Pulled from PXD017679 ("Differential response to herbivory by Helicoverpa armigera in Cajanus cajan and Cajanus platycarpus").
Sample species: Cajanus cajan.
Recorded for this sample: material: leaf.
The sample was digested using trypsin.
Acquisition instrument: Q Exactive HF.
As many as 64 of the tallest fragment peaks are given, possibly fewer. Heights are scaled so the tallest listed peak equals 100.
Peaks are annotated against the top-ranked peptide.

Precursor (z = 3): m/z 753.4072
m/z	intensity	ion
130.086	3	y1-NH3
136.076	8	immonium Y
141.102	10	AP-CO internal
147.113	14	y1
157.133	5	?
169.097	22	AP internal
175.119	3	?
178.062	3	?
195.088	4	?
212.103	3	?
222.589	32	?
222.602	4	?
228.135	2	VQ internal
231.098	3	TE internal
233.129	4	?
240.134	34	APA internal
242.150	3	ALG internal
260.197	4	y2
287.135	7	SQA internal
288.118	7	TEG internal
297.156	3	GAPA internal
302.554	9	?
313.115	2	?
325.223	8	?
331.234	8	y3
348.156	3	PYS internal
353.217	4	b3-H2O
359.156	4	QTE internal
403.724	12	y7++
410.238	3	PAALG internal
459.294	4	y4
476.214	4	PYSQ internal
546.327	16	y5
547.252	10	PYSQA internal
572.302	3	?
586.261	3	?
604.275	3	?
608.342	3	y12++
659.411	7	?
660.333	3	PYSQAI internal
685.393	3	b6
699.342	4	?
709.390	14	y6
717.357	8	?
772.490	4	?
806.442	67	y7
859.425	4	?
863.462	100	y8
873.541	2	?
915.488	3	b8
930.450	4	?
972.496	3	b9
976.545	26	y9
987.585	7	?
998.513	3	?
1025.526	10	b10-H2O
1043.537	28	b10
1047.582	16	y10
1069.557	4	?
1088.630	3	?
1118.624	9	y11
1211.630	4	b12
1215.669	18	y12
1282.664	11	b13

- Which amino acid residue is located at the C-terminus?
  K (lysine).

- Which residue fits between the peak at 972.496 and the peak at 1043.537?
  Delta = 71.041; match: alanine (A) (residue mass 71.037).

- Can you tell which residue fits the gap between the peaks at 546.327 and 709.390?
  Taking the difference yields 163.063, in agreement with tyrosine (Y), residue mass 163.063.

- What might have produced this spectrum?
  1. IKESVQTEGAPAALGPYSQAIK (prob. 99%)

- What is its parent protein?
  Ribonuclease UK114 family (KK1_006029, A0A151U2B8), residues 64 to 85; number of other genes with the same peptide: 1.

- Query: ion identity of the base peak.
  m/z 863.462 is labelled y8, which refers to the last 8 residues (GPYSQAIK), charge 1+.

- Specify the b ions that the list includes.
  b6, b8, b9, b10, b12 and b13.